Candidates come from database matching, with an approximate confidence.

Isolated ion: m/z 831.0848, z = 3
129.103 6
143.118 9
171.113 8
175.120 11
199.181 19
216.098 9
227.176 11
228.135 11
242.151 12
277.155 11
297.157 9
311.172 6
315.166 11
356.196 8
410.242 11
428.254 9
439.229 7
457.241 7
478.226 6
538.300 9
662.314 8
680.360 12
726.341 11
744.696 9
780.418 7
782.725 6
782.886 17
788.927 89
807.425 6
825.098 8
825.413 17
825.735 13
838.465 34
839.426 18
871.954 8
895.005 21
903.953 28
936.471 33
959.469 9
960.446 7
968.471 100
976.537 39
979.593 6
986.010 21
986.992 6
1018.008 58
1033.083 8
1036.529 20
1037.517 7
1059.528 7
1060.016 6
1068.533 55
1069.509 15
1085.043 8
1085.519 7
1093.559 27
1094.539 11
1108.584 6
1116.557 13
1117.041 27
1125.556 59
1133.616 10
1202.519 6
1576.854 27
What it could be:
1. AGINTVEELIQRNEEDMM(ox)KVR	0.50
2. AGINTVEELIQRNEEDM(ox)MKVR	0.50
Too few site-determining ions to place the modification firmly.
From protein: DNA-directed RNA polymerase subunit alpha (rpoA, A0A1M6GAI9) | Measured neutral mass: 2490.233 Da
Peak assignments (first sequence): {"175.120": "y1", "680.360": "y5", "662.314": "y10^2", "726.341": "y11^2", "782.886": "y12^2", "839.426": "y13^2", "903.953": "y14^2", "968.471": "y15^2", "1018.008": "y16^2", "1068.533": "y17^2", "1125.556": "y18^2", "242.151": "b3", "356.196": "b4", "457.241": "b5", "807.425": "y13-64^2", "871.954": "y14-64^2", "936.471": "y15-64^2", "959.469": "y15-18^2", "986.010": "y16-64^2", "1036.529": "y17-64^2", "1059.528": "y17-18^2", "1060.016": "y17-17^2", "1093.559": "y18-64^2", "1116.557": "y18-18^2", "1117.041": "y18-17^2", "439.229": "b5-18", "538.300": "b6-18", "825.413": "p-17^3", "143.118": "internal GI-28", "171.113": "internal GI", "199.181": "internal LI-28", "216.098": "internal NT", "227.176": "internal LI", "228.135": "internal IN", "297.157": "internal NTV-18", "315.166": "internal NTV", "428.254": "internal INTV"}

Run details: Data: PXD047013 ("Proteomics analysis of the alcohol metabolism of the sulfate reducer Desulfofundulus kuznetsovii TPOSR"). Sample: Desulfofundulus sp. TPOSR. Sample conditions: strain: TPOSR (DSM 110707); genome: GCF_011393055.1; material: cells; treatment: lactate (20 mM) as electron donor; time: mid-exponential phase. Protein digestion was performed with trypsin. Measured on Orbitrap Exploris 480 (HCD).